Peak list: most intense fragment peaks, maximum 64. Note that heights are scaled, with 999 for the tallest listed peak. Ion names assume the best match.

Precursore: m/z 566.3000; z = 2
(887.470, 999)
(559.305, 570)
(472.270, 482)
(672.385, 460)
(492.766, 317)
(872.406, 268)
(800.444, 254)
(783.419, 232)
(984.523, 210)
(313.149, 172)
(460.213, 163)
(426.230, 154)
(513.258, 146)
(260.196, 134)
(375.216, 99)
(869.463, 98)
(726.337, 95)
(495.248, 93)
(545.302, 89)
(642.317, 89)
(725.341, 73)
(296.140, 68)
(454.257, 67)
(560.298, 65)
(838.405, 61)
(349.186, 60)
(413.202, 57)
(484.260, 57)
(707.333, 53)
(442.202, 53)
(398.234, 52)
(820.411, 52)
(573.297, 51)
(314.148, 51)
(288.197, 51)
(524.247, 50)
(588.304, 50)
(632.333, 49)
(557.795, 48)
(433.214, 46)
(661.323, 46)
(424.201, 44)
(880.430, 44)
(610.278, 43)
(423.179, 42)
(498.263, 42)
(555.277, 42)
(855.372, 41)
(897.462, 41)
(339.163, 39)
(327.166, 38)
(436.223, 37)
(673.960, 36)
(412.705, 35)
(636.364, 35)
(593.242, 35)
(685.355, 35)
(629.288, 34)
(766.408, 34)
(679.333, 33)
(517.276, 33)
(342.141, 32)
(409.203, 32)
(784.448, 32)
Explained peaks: 260.20: y2, 375.22: y3, 472.27: y4, 559.31: y5, 672.39: y6, 800.44: y7, 887.47: y8, 984.52: y9, 492.77: y9++, 460.21: b4, 573.30: b5, 872.41: b8, 454.26: y4-H2O, 783.42: y7-NH3, 869.46: y8-H2O, 484.26: y9-NH3++, 314.15: b3-H2O, 442.20: b4-H2O, 642.32: b6-H2O, 855.37: b8-NH3, 545.30: a5, 557.80: precursor-NH3++, 313.15: PSQ internal, 413.20: LSPD internal, 426.23: PSQL internal, 513.26: PSQLS internal
Top candidate: FPSQLSPDLK, probability 0.99
Molecular formula: C52H82N12O16
Error: -10.4 ppm
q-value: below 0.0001

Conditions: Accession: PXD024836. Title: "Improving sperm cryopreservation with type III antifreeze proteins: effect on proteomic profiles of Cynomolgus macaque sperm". The sample: organism: Macaca fascicularis; material: sperm. Protease: trypsin. Spectrometer: timsTOF Pro.